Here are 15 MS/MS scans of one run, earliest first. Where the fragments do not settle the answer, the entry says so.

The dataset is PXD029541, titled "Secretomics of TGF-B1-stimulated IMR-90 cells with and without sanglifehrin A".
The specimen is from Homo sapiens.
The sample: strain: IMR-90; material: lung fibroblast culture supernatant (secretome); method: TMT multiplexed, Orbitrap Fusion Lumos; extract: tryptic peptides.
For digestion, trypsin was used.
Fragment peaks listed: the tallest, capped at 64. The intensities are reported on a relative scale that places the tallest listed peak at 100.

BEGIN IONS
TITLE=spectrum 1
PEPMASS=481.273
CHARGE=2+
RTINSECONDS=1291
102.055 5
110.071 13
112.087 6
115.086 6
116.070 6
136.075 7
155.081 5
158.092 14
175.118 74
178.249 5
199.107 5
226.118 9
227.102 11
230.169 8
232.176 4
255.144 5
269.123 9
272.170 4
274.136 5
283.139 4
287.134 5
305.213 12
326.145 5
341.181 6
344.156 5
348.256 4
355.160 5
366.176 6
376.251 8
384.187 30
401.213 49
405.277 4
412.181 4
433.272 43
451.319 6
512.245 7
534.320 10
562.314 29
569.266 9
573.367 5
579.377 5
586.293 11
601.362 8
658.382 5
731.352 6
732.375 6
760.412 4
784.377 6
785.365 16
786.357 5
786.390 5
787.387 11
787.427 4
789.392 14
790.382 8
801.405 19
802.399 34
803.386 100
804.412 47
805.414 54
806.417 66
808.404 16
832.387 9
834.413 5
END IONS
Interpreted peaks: {"175.118": "y1", "586.293": "y6", "376.251": "b1", "601.362": "b4", "658.382": "b5", "787.427": "b6", "158.092": "y1-17", "287.134": "y2-17", "344.156": "y3-17", "569.266": "y6-17", "348.256": "a1", "573.367": "a4", "102.055": "imm(E)", "112.087": "imm(R-17)", "305.213": "whole tag"}
Peptide: [+304.2071]-AAGPGER
Match probability: 0.45
Other contenders: none found

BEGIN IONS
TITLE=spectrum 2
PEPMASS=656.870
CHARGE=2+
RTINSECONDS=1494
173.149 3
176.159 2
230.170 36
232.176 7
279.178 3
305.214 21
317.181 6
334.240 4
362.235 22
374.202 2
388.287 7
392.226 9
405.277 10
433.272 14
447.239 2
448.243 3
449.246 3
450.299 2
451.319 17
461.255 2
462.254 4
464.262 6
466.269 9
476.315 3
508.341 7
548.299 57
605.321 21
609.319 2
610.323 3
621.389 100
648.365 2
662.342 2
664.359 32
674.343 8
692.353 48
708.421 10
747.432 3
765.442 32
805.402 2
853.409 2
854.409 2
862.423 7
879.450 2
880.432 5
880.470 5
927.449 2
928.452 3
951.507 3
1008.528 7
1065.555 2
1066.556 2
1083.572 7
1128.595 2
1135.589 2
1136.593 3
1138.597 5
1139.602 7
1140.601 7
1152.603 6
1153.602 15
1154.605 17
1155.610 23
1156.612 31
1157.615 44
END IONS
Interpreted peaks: none
Peptide: not identified

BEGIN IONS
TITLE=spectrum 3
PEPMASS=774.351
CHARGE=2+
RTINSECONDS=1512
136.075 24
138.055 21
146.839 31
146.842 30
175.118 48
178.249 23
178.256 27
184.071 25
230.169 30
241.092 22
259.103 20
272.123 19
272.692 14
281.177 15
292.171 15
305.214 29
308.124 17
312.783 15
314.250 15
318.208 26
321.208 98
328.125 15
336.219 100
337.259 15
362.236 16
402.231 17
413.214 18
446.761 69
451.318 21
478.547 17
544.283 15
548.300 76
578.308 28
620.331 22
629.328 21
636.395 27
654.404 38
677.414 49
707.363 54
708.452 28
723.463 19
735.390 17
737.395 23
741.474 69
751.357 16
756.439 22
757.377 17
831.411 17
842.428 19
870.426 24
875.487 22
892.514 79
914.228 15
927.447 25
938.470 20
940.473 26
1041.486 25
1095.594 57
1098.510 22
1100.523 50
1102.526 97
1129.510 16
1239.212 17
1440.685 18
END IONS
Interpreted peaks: none
Peptide: not identified

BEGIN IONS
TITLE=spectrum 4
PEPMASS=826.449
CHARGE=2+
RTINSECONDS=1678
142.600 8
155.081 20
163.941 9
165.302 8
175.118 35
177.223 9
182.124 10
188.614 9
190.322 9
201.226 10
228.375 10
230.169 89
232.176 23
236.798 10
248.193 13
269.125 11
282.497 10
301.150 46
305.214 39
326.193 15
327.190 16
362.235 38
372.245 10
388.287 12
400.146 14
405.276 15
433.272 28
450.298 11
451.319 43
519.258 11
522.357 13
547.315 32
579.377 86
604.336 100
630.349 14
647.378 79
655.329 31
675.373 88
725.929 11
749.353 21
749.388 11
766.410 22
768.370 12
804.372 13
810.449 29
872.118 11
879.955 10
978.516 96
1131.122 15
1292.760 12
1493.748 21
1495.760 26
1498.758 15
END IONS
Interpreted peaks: none
Peptide: no peptide assigned

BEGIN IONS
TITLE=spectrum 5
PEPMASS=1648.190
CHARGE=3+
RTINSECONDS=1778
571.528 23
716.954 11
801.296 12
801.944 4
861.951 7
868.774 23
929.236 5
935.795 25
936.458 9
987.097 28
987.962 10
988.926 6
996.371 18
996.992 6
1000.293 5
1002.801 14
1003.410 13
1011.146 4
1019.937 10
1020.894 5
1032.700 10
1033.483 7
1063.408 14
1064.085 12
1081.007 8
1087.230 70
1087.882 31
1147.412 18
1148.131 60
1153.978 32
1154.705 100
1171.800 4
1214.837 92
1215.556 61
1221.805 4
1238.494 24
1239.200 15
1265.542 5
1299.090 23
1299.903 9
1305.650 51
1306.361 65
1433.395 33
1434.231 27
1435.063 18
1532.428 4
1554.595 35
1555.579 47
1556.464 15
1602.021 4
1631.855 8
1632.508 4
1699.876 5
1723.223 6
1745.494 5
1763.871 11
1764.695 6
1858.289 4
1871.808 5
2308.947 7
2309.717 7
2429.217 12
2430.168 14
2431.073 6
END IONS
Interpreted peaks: none
Peptide: none found

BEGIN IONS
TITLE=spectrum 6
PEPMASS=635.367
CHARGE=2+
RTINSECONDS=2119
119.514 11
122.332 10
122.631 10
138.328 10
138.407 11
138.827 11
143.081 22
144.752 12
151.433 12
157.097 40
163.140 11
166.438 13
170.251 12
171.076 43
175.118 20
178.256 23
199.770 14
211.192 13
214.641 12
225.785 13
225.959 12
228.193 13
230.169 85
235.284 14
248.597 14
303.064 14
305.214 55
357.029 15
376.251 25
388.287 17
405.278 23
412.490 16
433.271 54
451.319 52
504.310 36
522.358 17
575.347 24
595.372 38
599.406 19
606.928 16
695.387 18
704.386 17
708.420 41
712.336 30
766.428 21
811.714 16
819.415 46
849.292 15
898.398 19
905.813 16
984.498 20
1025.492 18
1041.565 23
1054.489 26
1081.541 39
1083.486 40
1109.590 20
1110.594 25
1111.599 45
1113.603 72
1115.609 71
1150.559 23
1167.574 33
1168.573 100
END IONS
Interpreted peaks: none
Peptide: no peptide assigned

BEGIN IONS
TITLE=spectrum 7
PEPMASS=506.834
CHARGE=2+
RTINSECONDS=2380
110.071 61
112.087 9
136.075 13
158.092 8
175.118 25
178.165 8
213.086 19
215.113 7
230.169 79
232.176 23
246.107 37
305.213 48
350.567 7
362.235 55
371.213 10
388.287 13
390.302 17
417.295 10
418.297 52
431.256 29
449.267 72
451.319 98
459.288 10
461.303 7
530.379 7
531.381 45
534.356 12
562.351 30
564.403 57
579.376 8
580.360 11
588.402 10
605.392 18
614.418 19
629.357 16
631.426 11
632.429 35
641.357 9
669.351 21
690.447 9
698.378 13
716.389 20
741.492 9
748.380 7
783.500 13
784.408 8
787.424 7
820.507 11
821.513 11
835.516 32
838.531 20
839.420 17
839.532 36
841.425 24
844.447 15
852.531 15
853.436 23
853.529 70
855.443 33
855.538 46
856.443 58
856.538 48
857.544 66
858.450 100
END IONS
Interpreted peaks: none
Peptide: none found

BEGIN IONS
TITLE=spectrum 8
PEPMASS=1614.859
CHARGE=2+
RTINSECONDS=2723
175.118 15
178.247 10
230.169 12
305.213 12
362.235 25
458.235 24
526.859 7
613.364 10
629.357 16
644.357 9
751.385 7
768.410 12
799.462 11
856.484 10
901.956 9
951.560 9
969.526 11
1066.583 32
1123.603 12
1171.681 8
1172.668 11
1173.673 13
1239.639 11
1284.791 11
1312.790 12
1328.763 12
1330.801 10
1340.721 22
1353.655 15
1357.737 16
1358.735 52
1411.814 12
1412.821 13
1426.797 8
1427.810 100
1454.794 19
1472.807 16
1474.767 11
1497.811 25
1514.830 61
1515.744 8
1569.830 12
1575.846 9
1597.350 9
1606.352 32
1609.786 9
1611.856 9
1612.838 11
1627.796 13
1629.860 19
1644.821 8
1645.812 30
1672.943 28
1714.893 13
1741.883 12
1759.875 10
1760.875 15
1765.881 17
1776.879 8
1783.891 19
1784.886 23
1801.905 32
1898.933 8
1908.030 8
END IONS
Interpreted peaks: none
Peptide: no confident match

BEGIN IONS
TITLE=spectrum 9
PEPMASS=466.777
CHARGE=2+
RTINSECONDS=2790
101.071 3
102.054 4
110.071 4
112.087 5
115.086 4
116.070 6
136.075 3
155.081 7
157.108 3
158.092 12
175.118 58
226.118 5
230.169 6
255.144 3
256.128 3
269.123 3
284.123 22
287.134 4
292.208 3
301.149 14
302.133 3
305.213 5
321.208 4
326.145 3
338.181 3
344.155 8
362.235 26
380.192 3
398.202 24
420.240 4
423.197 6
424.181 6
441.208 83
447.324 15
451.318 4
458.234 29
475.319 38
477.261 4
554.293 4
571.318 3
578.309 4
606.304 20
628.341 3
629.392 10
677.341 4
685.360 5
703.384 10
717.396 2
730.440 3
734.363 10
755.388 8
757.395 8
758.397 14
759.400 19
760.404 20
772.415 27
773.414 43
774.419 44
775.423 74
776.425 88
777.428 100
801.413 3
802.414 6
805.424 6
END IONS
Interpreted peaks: none
Peptide: no peptide assigned

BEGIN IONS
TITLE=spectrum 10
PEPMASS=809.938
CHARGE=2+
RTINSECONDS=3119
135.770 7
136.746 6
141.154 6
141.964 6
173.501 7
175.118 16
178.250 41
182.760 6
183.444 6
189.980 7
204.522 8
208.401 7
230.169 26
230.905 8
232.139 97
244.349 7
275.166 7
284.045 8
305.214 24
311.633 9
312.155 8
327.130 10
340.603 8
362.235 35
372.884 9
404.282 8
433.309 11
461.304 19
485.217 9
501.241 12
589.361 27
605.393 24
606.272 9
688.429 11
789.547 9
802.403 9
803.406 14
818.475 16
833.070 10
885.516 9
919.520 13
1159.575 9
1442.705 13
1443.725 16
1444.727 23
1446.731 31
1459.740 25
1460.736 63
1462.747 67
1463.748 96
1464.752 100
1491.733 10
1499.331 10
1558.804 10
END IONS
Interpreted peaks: {"175.118": "y1", "232.139": "y2", "501.241": "y5", "802.403": "y8", "362.235": "b1", "461.304": "b2", "589.361": "b3", "688.429": "b4", "433.309": "a2", "327.130": "internal-PGDG", "305.214": "whole tag"}
Peptide: [+304.2071]-GVQVETISPGDGR
Match probability: 0.95
Other contenders: none found
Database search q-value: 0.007
Source protein: Peptidyl-prolyl cis-trans isomerase FKBP1A (FKBP1A, P62942)
Residues the ladder does not order: T6-S8, P9-D11

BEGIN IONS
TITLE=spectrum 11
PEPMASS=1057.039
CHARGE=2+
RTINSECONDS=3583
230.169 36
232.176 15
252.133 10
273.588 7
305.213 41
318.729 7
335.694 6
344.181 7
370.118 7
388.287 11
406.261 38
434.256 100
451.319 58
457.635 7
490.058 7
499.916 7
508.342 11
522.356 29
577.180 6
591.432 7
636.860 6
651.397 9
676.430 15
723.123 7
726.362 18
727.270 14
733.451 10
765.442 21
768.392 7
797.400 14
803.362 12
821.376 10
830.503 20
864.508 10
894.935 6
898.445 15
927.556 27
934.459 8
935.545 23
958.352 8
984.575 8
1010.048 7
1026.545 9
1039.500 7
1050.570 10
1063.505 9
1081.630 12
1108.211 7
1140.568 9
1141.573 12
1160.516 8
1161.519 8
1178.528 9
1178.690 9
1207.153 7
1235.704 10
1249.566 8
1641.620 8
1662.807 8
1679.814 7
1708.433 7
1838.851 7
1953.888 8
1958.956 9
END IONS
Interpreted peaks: none
Peptide: unidentified

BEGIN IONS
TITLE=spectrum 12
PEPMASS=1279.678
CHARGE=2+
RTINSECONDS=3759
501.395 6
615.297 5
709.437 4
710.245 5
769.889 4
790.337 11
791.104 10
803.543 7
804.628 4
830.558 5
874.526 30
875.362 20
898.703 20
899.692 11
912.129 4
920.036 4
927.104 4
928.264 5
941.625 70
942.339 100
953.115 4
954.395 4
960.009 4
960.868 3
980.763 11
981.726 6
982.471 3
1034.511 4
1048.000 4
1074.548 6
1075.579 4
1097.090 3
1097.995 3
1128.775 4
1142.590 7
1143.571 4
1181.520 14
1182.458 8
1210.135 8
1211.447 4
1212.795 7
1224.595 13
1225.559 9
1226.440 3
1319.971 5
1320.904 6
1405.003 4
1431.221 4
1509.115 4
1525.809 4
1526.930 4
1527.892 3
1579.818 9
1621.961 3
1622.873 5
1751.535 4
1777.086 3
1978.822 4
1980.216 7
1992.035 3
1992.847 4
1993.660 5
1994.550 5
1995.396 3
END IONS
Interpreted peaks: none
Peptide: no reliable match

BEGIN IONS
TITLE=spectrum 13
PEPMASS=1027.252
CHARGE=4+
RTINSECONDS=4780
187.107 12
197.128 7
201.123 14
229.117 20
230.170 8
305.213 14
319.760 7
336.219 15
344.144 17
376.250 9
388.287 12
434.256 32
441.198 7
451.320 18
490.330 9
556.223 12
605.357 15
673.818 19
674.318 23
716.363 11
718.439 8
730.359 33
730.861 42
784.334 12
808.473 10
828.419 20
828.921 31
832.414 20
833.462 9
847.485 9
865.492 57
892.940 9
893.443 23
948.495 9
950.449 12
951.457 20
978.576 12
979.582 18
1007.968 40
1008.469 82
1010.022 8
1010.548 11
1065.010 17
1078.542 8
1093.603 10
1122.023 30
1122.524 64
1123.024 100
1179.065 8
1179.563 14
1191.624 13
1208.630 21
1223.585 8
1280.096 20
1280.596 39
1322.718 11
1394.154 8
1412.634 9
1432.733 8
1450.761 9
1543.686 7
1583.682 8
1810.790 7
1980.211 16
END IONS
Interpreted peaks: none
Peptide: unidentified
Seems to contain ions of: [+304.2071]-EPWDGRDGELPVEDDIDLSDVELDDLGK[+304.2071]DEL, charge 4, m/z 1027.51; its peaks: y4 808.473, b4 832.414, y5 865.492, y6 978.576, y7 1093.603, y8 1208.630, y10 1450.761

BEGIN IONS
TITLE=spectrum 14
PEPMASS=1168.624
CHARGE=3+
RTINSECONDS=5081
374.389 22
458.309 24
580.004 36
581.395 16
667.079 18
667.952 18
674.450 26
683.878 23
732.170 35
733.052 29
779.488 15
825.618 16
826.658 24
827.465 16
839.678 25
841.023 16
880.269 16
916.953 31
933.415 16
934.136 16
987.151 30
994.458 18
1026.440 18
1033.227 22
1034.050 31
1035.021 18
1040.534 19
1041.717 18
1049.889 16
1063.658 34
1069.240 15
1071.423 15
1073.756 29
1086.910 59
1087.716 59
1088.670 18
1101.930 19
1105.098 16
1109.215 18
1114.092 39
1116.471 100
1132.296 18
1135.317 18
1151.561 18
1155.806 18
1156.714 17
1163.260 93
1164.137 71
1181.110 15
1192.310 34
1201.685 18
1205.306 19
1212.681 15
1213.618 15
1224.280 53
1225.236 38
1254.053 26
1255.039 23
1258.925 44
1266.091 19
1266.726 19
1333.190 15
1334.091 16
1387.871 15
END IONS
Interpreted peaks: none
Peptide: no peptide assigned

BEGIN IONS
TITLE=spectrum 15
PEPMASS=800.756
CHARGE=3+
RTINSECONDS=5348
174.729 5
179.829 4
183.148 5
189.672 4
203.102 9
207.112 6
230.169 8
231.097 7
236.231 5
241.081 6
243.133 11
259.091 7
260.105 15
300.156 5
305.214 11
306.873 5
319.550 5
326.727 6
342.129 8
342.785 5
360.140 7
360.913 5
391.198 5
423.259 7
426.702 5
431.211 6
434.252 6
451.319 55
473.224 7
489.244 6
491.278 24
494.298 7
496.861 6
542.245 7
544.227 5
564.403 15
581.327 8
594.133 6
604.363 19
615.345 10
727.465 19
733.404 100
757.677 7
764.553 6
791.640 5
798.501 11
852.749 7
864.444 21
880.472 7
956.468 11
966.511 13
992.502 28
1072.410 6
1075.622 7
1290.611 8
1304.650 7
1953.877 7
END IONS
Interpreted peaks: none
Peptide: unassigned